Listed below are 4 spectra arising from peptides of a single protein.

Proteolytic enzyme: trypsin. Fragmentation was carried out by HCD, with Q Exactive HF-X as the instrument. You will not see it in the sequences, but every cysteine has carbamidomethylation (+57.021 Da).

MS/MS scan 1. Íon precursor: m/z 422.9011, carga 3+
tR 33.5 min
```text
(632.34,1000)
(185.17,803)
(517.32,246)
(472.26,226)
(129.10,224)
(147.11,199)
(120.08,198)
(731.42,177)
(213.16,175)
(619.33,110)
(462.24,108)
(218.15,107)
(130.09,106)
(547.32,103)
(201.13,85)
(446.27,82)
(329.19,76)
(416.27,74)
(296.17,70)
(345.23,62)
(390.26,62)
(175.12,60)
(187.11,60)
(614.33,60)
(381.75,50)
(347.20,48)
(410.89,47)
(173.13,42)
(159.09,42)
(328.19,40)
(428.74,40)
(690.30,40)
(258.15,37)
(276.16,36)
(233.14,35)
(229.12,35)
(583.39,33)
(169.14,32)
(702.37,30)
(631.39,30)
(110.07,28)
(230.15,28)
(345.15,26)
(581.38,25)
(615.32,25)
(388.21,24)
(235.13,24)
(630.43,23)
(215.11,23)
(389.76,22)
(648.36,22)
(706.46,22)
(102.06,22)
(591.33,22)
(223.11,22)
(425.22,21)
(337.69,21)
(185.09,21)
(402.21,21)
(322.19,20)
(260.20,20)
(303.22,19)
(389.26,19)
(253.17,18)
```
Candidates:
1. LRSDFTTVEAK (confident, 99%)
Interpreted peaks: 102.06: E immonium; 120.08: F immonium; 129.10: y1-H2O; 130.09: y1-NH3; 147.11: y1; 201.13: y2-NH3; 218.15: y2; 253.17: b2-NH3; 329.19: y3-H2O; 347.20: y3; 402.21: b7-H2O^2; 446.27: y4; 472.26: b4; 547.32: y5; 619.33: b5; 648.36: y6; 702.37: b6-H2O

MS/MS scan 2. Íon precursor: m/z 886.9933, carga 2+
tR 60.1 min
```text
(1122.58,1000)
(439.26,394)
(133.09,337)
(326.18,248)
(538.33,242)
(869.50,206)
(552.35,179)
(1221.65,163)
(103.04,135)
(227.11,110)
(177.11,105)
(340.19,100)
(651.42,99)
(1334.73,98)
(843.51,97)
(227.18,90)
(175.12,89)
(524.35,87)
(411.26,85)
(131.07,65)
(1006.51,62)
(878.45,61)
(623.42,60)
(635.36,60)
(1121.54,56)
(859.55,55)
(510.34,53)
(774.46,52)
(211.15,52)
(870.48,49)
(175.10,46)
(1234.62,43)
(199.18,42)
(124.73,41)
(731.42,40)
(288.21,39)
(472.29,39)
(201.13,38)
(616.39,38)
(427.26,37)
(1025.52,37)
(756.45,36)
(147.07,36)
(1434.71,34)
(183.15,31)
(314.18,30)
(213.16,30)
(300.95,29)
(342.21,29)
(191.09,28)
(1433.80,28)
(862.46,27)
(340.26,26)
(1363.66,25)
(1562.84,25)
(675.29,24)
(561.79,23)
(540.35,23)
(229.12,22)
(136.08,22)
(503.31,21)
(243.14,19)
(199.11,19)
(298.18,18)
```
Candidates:
1. IPEVLVPYMGGVTEIR (confident, 99%)
Interpreted peaks: 136.08: Y immonium; 175.12: y1; 183.15: a2; 199.11: internal PE-CO; 201.13: internal VT; 211.15: b2; 213.16: internal VL; 227.11: internal PE; 229.12: internal EV; 243.14: internal EI; 288.21: y2; 326.18: internal PEV; 340.19: b3; 342.21: internal EVL; 411.26: a4; 439.26: b4; 524.35: a5; 538.33: internal PEVLV; 552.35: b5; 561.79: y10^2; 623.42: a6; 651.42: b6; 731.42: y7; 862.46: y8; 1025.52: y9; 1122.58: y10; 1221.65: y11; 1334.73: y12; 1433.80: y13; 1562.84: y14
Probable second peptide in the scan: ILIAELDGAGADYPLSR (2+, m/z 887.48): 227.18: b2; 340.26: b3; 472.29: y4; 635.36: y5; 878.45: y8; 1006.51: y10; 1121.54: y11; 1234.62: y12; 1363.66: y13; 1434.71: y14

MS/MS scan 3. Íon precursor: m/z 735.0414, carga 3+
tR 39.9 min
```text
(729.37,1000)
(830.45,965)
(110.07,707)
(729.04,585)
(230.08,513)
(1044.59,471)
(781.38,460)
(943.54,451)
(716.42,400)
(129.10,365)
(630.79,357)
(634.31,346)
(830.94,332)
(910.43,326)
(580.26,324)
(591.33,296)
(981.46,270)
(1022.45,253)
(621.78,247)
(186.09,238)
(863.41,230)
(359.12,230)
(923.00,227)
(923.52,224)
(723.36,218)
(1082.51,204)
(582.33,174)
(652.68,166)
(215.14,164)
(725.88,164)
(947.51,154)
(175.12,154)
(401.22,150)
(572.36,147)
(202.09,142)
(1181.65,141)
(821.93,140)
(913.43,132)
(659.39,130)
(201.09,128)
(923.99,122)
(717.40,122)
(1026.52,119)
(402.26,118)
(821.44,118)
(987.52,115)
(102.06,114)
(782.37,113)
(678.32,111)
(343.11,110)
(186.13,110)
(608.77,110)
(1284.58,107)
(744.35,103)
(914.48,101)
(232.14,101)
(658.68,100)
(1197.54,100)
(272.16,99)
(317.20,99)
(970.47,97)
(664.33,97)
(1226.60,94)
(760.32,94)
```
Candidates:
1. NDEGKTDYVHTLNGSGLAVGR (confident, 99%)
Interpreted peaks: 102.06: E immonium; 110.07: H immonium; 175.12: y1; 186.13: internal GK; 202.09: a2; 215.14: internal TL; 230.08: b2; 232.14: y2; 359.12: b3; 572.36: y6; 580.26: b10^2; 582.33: y12-H2O^2; 591.33: y12^2; 621.78: b11-H2O^2; 630.79: b11^2; 658.68: y19^3; 659.39: y7; 678.32: b12-H2O^2; 716.42: y8; 729.04: precursor-H2O^3; 729.37: precursor-NH3^3; 744.35: b13^2; 760.32: b7; 821.44: y16-H2O^2; 821.93: y16-NH3^2; 830.45: y9; 914.48: y18-NH3^2; 923.00: y18^2; 943.54: y10; 987.52: y19^2; 1022.45: b9; 1044.59: y11; 1181.65: y12

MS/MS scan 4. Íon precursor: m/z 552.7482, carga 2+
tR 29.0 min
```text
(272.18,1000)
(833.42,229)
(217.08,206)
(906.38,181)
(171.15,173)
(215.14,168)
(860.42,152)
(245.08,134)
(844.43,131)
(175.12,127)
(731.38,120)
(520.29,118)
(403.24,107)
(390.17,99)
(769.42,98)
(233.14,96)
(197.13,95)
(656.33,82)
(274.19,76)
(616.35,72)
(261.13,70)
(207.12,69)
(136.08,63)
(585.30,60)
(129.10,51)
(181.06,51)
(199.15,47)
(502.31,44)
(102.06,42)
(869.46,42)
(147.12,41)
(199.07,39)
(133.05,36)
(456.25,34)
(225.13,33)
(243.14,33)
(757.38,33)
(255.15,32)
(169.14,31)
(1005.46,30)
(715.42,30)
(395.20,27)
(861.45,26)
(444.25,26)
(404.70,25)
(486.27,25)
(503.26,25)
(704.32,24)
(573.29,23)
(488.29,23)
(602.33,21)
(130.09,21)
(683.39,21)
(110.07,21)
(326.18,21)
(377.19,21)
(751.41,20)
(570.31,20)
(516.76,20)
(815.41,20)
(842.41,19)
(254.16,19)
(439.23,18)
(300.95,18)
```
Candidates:
1. DEEDNVEVR (fairly confident, 90%)
Interpreted peaks: 102.06: E immonium; 175.12: y1; 217.08: a2; 245.08: b2; 274.19: y2; 403.24: y3; 502.31: y4; 616.35: y5; 731.38: y6; 842.41: y7-H2O; 860.42: y7
Probable second peptide in the scan: M(+15.99)IEISKDPR (2+, m/z 552.80): 261.13: b2; 272.18: y2; 390.17: b3; 602.33: y5; 715.42: y6; 833.42: b7

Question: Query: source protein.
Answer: Serine--tRNA ligase (serS, A0AAW8RA39, Carnobacterium divergens).

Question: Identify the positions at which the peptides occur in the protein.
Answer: LRSDFTTVEAK (7-17), DEEDNVEVR (117-125), NDEGKTDYVHTLNGSGLAVGR (370-390), IPEVLVPYMGGVTEIR (408-423).

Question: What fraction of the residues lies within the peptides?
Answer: Residues covered: 57; residues in the protein: 426; coverage: 13%.